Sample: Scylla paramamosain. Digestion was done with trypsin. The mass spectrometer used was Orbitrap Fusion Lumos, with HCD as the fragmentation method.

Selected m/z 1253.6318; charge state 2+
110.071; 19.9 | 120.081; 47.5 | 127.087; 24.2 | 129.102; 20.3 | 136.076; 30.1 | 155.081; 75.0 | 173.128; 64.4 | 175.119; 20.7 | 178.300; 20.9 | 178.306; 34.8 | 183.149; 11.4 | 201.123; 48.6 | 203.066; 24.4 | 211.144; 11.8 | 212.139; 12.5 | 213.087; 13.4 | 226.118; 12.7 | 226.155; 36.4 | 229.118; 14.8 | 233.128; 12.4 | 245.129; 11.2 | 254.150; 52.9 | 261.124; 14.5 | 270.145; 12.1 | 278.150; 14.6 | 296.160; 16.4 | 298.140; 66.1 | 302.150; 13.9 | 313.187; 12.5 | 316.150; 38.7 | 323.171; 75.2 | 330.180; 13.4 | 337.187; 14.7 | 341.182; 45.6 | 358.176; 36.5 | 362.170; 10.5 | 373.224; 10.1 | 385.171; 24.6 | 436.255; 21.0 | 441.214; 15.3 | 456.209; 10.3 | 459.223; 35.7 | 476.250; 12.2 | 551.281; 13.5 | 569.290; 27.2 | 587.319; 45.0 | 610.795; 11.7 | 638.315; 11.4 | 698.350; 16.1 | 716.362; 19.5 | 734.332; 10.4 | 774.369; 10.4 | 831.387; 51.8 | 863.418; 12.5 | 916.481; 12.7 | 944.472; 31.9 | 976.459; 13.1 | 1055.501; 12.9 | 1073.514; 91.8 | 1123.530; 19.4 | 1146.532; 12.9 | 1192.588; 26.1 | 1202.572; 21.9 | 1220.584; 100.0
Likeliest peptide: DSLPPYTKEDLEFPGVSIDSIAL
Estimated confidence: tentative
Observed mass: 2505.249 Da
Ion assignments: 120.081 is imm. F | 136.076 is imm. Y | 203.066 is b2 | 298.140 is b3-18 | 316.150 is b3 | 774.369 is b7 | 1146.532 is b10